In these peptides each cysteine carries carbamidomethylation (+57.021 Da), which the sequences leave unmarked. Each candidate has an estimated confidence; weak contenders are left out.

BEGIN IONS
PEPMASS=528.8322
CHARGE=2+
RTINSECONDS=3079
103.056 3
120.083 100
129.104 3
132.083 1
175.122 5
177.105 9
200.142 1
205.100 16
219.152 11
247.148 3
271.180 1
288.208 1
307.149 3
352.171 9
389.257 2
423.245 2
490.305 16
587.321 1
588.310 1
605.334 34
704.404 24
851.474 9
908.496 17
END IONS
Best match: GVGSQILALAK - 60%
Fragment ions:
m/z 129.104: a2

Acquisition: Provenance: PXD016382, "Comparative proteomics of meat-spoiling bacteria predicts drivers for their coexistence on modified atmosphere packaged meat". Sample conditions: material: bacterial cells; medium: meat simulation medium; time: exponential growth phase. Digestion enzyme: trypsin. The spectra come from Q Exactive HF-X, and fragmentation was by HCD.